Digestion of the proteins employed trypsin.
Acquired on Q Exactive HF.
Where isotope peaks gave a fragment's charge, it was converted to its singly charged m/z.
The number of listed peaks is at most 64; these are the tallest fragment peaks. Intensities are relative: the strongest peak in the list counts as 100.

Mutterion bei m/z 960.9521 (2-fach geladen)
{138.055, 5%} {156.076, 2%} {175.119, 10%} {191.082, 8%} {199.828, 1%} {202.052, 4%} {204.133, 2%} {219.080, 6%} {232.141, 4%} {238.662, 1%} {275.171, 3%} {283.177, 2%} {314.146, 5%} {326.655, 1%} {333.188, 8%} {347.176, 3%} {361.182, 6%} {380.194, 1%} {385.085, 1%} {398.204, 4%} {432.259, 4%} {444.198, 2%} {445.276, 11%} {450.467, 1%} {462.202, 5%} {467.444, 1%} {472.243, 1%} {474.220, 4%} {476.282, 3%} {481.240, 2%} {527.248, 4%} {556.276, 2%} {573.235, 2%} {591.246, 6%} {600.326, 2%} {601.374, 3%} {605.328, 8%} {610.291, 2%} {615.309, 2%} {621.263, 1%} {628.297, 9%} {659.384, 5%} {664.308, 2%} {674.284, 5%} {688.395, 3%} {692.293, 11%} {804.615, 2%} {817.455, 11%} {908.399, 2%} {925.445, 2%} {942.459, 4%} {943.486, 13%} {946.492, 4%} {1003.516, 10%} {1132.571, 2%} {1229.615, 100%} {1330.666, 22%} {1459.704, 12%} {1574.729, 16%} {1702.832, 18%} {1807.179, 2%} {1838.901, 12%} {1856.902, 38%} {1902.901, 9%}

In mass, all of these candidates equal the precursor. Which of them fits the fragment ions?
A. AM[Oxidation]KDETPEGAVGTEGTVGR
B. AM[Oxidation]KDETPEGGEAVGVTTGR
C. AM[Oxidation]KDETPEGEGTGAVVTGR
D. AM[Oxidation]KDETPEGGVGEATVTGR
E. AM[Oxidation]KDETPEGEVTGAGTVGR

Final answer: C, AM[Oxidation]KDETPEGEGTGAVVTGR. The matched b and y ions number 18 for A, 18 for B, 21 for C, 19 for D and 19 for E.

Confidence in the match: firm, 99%
Peak assignments:
| m/z | ion |
|---|---|
| 175.12 | y1 |
| 232.14 | y2 |
| 333.19 | y3 |
| 432.26 | y4 |
| 659.38 | y7 |
| 817.46 | y9 |
| 946.49 | y10 |
| 1003.52 | y11 |
| 1132.57 | y12 |
| 1229.62 | y13 |
| 615.31 | y13 2+ |
| 1330.67 | y14 |
| 1459.70 | y15 |
| 1574.73 | y16 |
| 1702.83 | y17 |
| 925.45 | y18 2+ |
| 219.08 | b2 |
| 347.18 | b3 |
| 462.20 | b4 |
| 591.25 | b5 |
| 692.29 | b6 |
| 283.18 | b3-CH4SO |
| 398.20 | b4-CH4SO |
| 444.20 | b4-H2O |
| 527.25 | b5-CH4SO |
| 573.24 | b5-H2O |
| 628.30 | b6-CH4SO |
| 674.28 | b6-H2O |
| 191.08 | a2 |
| 474.22 | internal-KDET |